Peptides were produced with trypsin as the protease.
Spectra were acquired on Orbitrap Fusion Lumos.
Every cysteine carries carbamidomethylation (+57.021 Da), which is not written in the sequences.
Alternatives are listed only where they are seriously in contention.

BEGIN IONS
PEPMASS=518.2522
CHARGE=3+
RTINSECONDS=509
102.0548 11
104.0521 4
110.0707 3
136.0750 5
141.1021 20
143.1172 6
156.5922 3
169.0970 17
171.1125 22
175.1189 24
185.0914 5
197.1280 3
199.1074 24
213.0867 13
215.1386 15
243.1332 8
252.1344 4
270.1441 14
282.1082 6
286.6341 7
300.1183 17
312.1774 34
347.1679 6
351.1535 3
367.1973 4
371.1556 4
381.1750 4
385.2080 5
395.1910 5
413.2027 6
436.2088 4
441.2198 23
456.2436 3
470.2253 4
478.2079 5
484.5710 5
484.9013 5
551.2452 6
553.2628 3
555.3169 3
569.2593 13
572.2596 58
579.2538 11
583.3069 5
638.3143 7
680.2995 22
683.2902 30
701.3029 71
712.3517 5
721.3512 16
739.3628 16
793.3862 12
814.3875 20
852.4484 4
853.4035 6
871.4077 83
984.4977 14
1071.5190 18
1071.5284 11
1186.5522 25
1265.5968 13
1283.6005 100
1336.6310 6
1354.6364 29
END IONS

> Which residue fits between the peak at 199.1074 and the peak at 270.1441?
The observed gap, 71.0367, agrees with the residue mass of alanine (A), 71.0371.

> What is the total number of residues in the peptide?
Number of residues: 14.

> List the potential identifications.
1) TPAPDSLGLEMEHR, 99%

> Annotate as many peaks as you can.
175.1189 (y1), 312.1774 (y2), 156.5922 (y2^2+), 441.2198 (y3), 572.2596 (y4), 286.6341 (y4^2+), 701.3029 (y5), 351.1535 (y5^2+), 814.3875 (y6), 871.4077 (y7), 436.2088 (y7^2+), 984.4977 (y8), 1071.5284 (y9), 1186.5522 (y10), 1283.6005 (y11), 1354.6364 (y12), 484.5710 (y13^3+), 199.1074 (b2), 270.1441 (b3), 367.1973 (b4), 569.2593 (b6), 739.3628 (b8), 852.4484 (b9), 683.2902 (y5-H2O), 853.4035 (y7-H2O), 1265.5968 (y11-H2O), 1336.6310 (y12-H2O), 252.1344 (b3-H2O), 551.2452 (b6-H2O), 721.3512 (b8-H2O), 171.1125 (a2), 141.1021 (int. PA-CO), 169.0970 (int. PA), 185.0914 (int. PD-CO), 213.0867 (int. PD), 215.1386 (int. LE-CO), 243.1332 (int. LE), 282.1082 (int. PDS-H2O), 300.1183 (int. PDS), 371.1556 (int. APDS), 381.1750 (int. PAPD), 413.2027 (int. PDSL), 470.2253 (int. PDSLG), 583.3069 (int. PDSLGL), 102.0548 (E immonium), 104.0521 (M immonium), 110.0707 (H immonium), 484.9013 (y13^3+ isotope)